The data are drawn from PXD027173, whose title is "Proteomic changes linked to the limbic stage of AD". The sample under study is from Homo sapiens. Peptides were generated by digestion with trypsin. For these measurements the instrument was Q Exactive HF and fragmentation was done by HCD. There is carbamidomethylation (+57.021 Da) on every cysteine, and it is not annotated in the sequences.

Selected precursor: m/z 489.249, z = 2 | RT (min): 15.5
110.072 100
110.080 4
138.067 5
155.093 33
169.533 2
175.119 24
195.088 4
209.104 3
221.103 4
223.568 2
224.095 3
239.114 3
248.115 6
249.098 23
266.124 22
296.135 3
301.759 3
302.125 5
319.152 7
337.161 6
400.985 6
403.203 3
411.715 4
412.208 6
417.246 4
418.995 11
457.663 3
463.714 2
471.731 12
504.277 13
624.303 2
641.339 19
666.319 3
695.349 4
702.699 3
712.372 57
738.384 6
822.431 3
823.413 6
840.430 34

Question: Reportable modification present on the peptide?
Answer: Nope.

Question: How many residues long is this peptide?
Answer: Length: 8 residues.

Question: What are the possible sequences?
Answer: HQAHSLER
Confidence: 99%

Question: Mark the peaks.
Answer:
110.07 imm. H
712.37 y6
840.43 y7
175.12 y1
249.10 b2-NH3
266.12 b2
641.34 y5
504.28 y4
319.15 b3-H2O
823.41 y7-NH3
248.12 b2-H2O
337.16 b3
412.21 y7-NH3++
695.35 y6-NH3
411.72 y7-H2O++
417.25 y3
209.10 int AH
822.43 y7-H2O
296.14 int AHS
624.30 y5-NH3

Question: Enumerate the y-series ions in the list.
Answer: y1, y3, y4, y5, y6 and y7.

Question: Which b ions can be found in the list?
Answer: b2 and b3.